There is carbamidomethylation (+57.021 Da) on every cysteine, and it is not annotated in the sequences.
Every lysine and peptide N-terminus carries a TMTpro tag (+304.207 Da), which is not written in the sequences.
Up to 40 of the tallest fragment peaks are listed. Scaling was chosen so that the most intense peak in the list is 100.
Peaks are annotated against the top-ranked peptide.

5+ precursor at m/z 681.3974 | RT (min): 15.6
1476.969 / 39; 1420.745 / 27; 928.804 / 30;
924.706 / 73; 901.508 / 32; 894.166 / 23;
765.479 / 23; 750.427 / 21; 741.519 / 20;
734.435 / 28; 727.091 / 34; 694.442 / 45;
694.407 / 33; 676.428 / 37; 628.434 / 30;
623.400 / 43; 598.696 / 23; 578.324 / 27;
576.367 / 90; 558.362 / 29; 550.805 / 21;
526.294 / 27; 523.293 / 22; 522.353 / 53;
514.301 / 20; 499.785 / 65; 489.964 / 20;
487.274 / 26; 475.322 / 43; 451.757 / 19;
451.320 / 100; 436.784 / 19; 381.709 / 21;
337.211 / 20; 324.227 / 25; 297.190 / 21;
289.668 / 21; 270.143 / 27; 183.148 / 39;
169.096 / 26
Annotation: 451.32 y1, 522.35 y2, 623.40 y3, 694.44 y4, 765.48 y5, 694.41 y13 2+, 475.32 b2, 576.37 b3, 901.51 b6, 676.43 y4-H2O, 734.44 y14-NH3 2+, 558.36 b3-H2O, 169.10 internal PA, 270.14 internal TPA, 324.23 internal PLL
Top candidate: AVTPPMPLLTPATPGGLPPAAAVAAAAATAK - 0.90
Molecular formula: C143[13C]14H262N34[15N]4O42S; Explained intensity: 47%; Cleavages seen: 9 of 30; Source protein: Poly(U)-binding-splicing factor PUF60 (PUF60, Q9UHX1); Precursor neutral mass: 3401.951 Da; Residues the ladder does not order: A1-V2, P4-M6, P7-P18, P19-A26

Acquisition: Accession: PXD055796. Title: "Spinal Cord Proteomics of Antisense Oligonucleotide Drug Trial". The origin of the sample is Homo sapiens. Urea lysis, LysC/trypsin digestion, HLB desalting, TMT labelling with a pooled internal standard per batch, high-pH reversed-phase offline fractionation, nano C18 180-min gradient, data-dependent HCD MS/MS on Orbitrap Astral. Experimental condition: run type: fraction series; material: spinal cord tissue; extract: high-pH reversed-phase peptide fraction; fraction: 49. Proteins were subjected to digestion with trypsin. Spectra were acquired by HCD fragmentation; the instrument was Orbitrap Astral.